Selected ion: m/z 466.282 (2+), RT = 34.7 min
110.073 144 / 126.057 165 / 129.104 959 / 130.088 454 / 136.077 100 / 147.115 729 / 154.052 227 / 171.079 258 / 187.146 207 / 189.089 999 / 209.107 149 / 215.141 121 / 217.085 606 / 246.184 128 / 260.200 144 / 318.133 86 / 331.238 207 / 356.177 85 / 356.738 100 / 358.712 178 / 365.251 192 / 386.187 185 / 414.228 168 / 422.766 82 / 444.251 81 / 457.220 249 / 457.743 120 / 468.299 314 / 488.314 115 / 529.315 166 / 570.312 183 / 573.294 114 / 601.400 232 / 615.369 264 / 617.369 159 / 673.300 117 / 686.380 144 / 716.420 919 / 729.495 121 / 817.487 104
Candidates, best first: {"SDKIEIVK": "high"}
Monoisotopic mass: 930.5386 Da
Intensity explained: 34%
Bonds covered: 7 of 7
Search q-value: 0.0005
Specificity: one end was not made by the enzyme
Identified fragments: 129.104 (y1-H2O) | 130.088 (y1-NH3) | 147.115 (y1) | 246.184 (y2) | 356.738 (y6-NH3²⁺) | 365.251 (y6²⁺) | 422.766 (y7²⁺) | 444.251 (b4) | 488.314 (y4) | 573.294 (b5) | 601.400 (y5) | 686.380 (b6) | 729.495 (y6)

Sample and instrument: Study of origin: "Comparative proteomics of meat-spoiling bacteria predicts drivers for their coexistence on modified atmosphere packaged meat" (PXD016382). Proteins were proteolysed with trypsin. Recorded with HCD fragmentation (instrument: Q Exactive HF-X).